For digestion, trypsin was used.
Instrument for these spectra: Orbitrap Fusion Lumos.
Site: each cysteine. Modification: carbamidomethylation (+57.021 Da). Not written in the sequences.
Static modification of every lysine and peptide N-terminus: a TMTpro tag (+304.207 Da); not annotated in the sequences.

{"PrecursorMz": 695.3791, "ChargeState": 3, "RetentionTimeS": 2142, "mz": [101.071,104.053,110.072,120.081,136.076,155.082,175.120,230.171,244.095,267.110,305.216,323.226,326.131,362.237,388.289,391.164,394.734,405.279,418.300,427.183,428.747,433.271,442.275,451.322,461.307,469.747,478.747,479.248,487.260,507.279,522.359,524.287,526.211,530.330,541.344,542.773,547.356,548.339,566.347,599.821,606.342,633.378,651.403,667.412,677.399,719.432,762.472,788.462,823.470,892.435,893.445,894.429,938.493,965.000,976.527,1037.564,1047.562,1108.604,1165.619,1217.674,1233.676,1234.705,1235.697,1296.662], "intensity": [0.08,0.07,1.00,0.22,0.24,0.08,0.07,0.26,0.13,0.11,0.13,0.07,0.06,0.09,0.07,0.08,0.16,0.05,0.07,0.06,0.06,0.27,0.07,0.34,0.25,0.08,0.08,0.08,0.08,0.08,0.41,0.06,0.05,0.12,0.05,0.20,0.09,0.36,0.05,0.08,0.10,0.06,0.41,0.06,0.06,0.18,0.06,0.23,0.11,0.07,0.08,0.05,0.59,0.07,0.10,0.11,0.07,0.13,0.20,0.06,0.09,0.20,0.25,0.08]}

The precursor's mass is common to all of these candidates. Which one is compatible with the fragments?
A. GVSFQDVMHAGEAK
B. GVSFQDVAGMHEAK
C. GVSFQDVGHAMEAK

(B)
Counting the matched b and y ions gives 11 for A, 17 for B and 11 for C.

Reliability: 0.99
Interpreted peaks:
m/z 101.07: imm(Q)
m/z 104.05: imm(M)
m/z 110.07: imm(H)
m/z 120.08: imm(F)
m/z 244.10: internal QD
m/z 267.11: internal HE
m/z 305.22: whole tag
m/z 326.13: internal GMH
m/z 362.24: b1
m/z 391.16: internal FQD
m/z 394.73: y4(2+)
m/z 451.32: y1
m/z 461.31: b2
m/z 522.36: y2
m/z 524.29: y7(2+)
m/z 530.33: b3-H2O
m/z 548.34: b3
m/z 651.40: y3
m/z 677.40: b4-H2O
m/z 788.46: y4
m/z 823.47: b5
m/z 938.49: b6
m/z 976.53: y6
m/z 1037.56: b7
m/z 1047.56: y7
m/z 1108.60: b8
m/z 1165.62: b9
m/z 1296.66: b10